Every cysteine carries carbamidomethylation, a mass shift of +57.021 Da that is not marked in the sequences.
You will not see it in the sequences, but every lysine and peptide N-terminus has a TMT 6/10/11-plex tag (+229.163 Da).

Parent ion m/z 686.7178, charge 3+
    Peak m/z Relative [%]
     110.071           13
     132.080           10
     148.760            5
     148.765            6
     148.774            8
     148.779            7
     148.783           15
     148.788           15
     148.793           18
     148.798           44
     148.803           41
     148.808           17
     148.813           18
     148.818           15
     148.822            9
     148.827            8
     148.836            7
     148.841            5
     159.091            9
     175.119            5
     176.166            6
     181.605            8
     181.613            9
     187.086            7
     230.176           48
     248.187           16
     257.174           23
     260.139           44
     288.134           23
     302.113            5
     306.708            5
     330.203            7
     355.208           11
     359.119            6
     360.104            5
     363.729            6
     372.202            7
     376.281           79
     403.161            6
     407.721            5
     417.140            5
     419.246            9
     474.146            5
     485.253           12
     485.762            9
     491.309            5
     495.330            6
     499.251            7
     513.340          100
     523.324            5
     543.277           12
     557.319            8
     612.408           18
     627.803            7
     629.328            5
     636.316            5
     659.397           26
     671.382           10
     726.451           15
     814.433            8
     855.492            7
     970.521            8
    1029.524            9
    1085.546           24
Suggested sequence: TPEWASQITGVPADK
Estimated confidence: probable, 90%
Alternatives: -
PTMs: only the fixed ones | Molecular formula: C87[13C]8H150N20[15N]2O28 | Monoisotopic mass: 2057.1199 Da | Matched intensity: 16% | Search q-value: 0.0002 | Organism: Escherichia coli | Residues the ladder does not order: T1-E3, W4-A5, S6-Q7, I8-V11, P12-A13
Fragment ions:
- imm W, 159.091
- y4++, 330.203
- y1+, 376.281
- y2+, 491.309
- b3+, 557.319
- y4+, 659.397
- b5+, 814.433
- b7+, 1029.524

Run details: The sample originates from Escherichia coli. Conditions of this sample: strain: DH5-alpha; material: cell lysate digest; medium: LB broth. The proteins had been digested by trypsin. Acquired on Orbitrap Fusion with HCD.